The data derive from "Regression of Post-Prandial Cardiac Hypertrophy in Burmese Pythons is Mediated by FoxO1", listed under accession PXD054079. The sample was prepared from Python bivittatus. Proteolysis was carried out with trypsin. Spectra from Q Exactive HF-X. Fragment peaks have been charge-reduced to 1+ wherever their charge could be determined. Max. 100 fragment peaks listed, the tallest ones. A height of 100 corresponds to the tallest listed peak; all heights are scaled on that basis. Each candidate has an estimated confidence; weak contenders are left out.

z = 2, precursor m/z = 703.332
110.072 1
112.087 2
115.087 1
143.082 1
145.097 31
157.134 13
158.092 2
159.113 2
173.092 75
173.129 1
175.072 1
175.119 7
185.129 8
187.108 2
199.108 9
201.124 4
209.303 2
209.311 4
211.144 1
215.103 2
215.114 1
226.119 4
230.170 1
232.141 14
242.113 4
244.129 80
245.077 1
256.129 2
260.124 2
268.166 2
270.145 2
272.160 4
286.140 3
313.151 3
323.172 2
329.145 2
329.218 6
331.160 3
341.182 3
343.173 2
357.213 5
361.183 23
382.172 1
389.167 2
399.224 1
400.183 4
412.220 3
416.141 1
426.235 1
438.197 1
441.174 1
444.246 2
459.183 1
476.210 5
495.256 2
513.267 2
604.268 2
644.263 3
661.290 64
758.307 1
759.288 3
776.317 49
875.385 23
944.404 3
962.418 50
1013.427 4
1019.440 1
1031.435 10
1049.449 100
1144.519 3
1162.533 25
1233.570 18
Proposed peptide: TAALSSVDGQDEGR - high
Chemical formula: C55H92N18O25 | Explained intensity: 91% | Protein: Myosin-binding protein C, cardiac-type-like (LOC103067958, A0A9F2R9T7) | Species: Python bivittatus | Precursor neutral mass: 1404.649 Da | Order taken from the database: T1-A2
Peak annotations: 112.09 (immonium R-17), 115.09 (internal-AA-28), 143.08 (internal-AA), 145.10 (a2), 157.13 (internal-AL-28), 158.09 (y1-17), 159.11 (internal-SV-28), 173.09 (b2), 173.13 (internal-LS-28), 175.07 (internal-SS), 175.12 (y1), 185.13 (internal-AL), 187.11 (internal-SV), 201.12 (internal-LS), 215.10 (internal-VD), 215.11 (y2-17), 226.12 (b3-18), 232.14 (y2), 244.13 (b3), 245.08 (internal-DE), 272.16 (internal-ALS), 329.22 (a4), 343.17 (y3-18), 357.21 (b4), 361.18 (y3), 389.17 (internal-SSVD), 400.18 (internal-VDGQ), 416.14 (internal-DGQD), 426.24 (b5-18), 438.20 (y8^2), 444.25 (b5), 459.18 (y4-17), 476.21 (y4), 513.27 (b6-18), 604.27 (y5), 644.26 (y6-17), 661.29 (y6), 758.31 (y7-18), 759.29 (y7-17), 776.32 (y7), 875.39 (y8), 944.40 (y9-18), 962.42 (y9), 1031.44 (y10-18), 1049.45 (y10), 1144.52 (y11-18), 1162.53 (y11), 1233.57 (y12)